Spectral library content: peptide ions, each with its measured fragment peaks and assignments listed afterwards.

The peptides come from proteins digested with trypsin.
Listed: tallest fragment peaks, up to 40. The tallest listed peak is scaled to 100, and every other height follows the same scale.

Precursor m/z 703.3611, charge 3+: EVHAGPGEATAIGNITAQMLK
246.177	9	?
284.121	9	internal-PGE
356.190	9	internal-AIGN
437.206	19	b4
452.705	15	?
480.227	16	?
501.263	9	?
501.728	38	b11-H2O^2
502.233	38	b11-H2O^2 isotope
510.734	19	b11^2
519.293	11	y4
536.797	9	?
553.283	11	?
590.329	37	y5
590.560	12	?
595.787	20	b13^2
625.315	14	?
630.294	14	b7-H2O
652.813	43	b14^2
691.372	100	y6
709.354	18	b15^2
777.346	17	b8
801.380	14	?
804.469	16	y7
805.460	13	?
848.388	33	b9
902.472	9	?
918.508	15	y8
931.413	40	b10-H2O
949.437	20	b10
950.423	15	?
975.511	90	y9
984.444	21	?
1020.472	57	b11
1059.483	11	?
1088.609	74	y10
1133.544	34	b12
1809.820	24	?
2090.042	44	?
2110.120	19	?
Reliability: confident, 99%

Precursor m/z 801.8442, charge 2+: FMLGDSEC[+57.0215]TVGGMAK
203.115	3	?
251.115	8	a2
279.112	19	b2
292.131	3	?
392.197	6	b3
393.196	6	?
406.207	5	y4
463.232	15	y5
513.271	5	?
562.300	10	y6
564.242	3	b5
590.278	3	?
610.271	3	?
612.266	4	?
615.246	4	?
653.784	7	y13-H2O^2
663.006	3	?
663.977	3	?
688.342	5	?
702.801	4	?
706.015	3	?
728.315	5	y14^2
748.333	4	?
781.320	4	?
785.384	5	?
792.844	3	prec-H2O^2
793.836	7	?
794.888	4	?
823.372	11	y8
848.430	4	?
856.953	3	?
867.468	5	?
952.432	5	y9
994.353	4	?
1039.429	4	y10
1203.528	3	?
1324.574	47	y13
1600.824	7	?
1602.686	100	prec
1602.802	19	?
Reliability: confident, 99%

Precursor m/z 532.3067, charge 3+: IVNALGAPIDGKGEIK
211.131	7	?
228.167	6	?
268.646	5	?
299.168	10	internal-NAL
314.143	6	?
327.200	9	b3
356.186	17	?
378.702	5	?
383.193	8	internal-PIDG
399.228	8	?
427.228	7	?
435.756	6	?
446.254	13	y4
479.254	6	?
486.205	6	?
505.778	8	y10-NH3^2
509.269	6	?
514.789	8	?
523.277	7	?
542.798	45	y11^2
565.259	6	?
599.339	23	y12^2
600.292	9	?
604.837	8	?
631.366	30	y6
632.387	9	?
639.856	12	?
691.884	19	y14^2
692.376	16	?
697.352	9	?
729.390	9	y7-NH3
746.399	28	y7
808.451	14	?
809.424	9	?
956.538	100	y9
1027.588	14	y10
1084.595	24	y11
1267.704	17	?
1364.729	27	y14-H2O
1481.824	37	y15
Reliability: confident, 99%